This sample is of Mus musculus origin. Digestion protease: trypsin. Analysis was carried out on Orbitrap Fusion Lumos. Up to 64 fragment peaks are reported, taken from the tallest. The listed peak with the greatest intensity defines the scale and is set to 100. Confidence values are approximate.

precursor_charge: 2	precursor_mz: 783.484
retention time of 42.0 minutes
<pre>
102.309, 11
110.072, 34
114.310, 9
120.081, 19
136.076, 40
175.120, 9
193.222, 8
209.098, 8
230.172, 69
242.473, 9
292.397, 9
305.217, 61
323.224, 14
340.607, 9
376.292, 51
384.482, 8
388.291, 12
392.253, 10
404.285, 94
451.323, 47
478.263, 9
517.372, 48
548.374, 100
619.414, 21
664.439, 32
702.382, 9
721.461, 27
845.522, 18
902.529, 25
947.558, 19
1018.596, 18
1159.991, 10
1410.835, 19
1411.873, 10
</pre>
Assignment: (+304.21)-VLFGPEAPK(+304.21) - confident
Modified residues: a TMTpro tag on the N-terminus and a TMTpro tag on K9 | Calculated mass: 1564.9474 Da | Intensity explained: 63% | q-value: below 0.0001 | Precursor neutral mass: 1564.953 Da | Residues whose order the peaks leave open: P5-E6
Fragment assignments: [(120.081, "Imm-F"), (305.217, "whole tag"), (376.292, "a1"), (404.285, "b1"), (451.323, "y1"), (517.372, "b2"), (548.374, "y2"), (619.414, "y3"), (664.439, "b3"), (721.461, "b4"), (902.529, "y6"), (947.558, "b6"), (1018.596, "b7")]